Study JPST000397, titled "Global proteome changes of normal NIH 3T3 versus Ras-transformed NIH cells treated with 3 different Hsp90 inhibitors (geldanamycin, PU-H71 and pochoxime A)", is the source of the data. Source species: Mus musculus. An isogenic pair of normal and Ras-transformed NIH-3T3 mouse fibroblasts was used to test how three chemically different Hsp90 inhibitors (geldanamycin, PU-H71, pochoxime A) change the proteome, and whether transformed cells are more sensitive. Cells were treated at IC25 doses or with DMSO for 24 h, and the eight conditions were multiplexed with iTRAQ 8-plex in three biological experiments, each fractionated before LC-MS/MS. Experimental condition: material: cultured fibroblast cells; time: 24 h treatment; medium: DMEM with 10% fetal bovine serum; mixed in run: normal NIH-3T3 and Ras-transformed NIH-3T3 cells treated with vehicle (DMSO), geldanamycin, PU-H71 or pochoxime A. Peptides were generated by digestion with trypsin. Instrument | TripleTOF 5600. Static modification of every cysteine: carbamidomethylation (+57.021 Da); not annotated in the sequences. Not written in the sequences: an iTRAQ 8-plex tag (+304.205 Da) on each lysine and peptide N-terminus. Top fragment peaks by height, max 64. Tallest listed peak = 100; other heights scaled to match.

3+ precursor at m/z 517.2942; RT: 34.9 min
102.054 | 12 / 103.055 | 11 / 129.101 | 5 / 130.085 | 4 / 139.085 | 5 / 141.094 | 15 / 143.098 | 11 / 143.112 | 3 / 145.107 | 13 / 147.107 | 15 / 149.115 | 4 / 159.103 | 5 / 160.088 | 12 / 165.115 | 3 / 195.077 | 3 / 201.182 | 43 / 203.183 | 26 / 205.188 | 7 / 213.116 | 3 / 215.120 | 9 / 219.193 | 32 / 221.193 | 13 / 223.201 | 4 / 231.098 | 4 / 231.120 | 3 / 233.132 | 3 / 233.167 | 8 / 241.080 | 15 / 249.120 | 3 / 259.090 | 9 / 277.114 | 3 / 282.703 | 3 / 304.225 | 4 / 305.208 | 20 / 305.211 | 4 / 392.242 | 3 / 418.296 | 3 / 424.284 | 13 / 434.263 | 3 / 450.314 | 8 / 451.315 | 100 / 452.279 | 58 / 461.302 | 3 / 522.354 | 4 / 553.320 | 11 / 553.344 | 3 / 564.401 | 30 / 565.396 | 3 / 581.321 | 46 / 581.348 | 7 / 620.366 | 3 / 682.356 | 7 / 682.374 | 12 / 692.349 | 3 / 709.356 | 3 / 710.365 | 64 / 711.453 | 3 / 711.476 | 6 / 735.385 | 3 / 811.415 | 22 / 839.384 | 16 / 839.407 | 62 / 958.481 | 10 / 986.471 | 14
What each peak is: 451.315 is y1 +K, 564.401 is y2 +I, 282.703 is y2^2, 711.476 is y3 +F, 452.279 is b1 +F, 581.321 is b2 +E, 710.365 is b3 +E, 839.407 is b4 +E, 986.471 is b5 +F, 692.349 is b3-H2O, 424.284 is a1, 553.320 is a2, 682.374 is a3, 811.415 is a4, 958.481 is a5, 231.098 is internal EE-CO, 241.080 is internal EE-H2O, 259.090 is internal EE, 102.054 is immonium E, 305.211 is intact tag
ID: FEEEFIK (near certain, 99%)
Modified residues: only the fixed ones
Formula: C59[13C]14H112N14[15N]2O20
Bonds covered: 6 of 6
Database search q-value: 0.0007
Source protein: Sorting nexin-9 (Snx9, Q91VH2)
Residues: 319-325
Organism: Mus musculus
Observed mass: 1548.861 Da